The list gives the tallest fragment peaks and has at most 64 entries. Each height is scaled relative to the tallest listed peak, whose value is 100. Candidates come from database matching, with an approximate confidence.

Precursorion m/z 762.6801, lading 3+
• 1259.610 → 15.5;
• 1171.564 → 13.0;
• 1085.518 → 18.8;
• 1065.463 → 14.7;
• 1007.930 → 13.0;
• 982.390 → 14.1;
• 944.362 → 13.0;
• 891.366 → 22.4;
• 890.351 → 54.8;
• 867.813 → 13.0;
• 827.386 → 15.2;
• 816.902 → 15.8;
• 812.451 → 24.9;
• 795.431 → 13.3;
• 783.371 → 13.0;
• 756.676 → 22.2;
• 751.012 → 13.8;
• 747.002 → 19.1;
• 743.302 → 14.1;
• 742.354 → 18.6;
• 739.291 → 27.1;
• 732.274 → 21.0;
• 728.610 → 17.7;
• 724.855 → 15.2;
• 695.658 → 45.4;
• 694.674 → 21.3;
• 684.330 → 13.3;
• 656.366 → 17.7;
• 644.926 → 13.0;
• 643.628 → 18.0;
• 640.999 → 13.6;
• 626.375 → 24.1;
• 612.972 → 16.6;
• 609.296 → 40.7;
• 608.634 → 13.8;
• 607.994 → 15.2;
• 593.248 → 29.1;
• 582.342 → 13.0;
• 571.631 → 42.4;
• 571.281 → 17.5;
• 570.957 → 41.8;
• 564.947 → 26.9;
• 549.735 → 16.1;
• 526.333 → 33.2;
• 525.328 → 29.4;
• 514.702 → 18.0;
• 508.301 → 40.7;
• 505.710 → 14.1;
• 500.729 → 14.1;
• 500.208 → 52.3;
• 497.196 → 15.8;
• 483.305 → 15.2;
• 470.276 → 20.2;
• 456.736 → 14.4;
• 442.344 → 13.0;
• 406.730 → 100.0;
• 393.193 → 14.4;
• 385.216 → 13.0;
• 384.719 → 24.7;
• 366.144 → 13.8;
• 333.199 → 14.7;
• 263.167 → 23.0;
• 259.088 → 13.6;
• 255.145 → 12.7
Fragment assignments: 525.328: y4, 263.167: y4^2, 626.375: y5, 812.451: y6, 406.730: y6^2, 1259.610: y11, 742.354: y13^2, 732.274: b6, 890.351: b8, 549.735: b10^2, 593.248: b11^2, 1007.930: b18^2, 255.145: y2-NH3, 508.301: y4-NH3, 795.431: y6-NH3, 1171.564: y10-NH3, 756.676: parent-H2O^3
First choice: SDEEDRASHASSSDWTPRPR [0.99]
Modified residues: none; Chemical formula: C92H140N32O37; Precursor mass error: +5.6 ppm; Bonds covered: 10 of 19; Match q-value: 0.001; Source protein: NAD-dependent protein deacetylase sirtuin-1 (SIRT1, Q96EB6); Protein's organism: Homo sapiens; Residues the ladder does not order: S1-R6, S12-D14, P17-R18, P19-R20

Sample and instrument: Sample species: Homo sapiens. Protease for the digest: trypsin.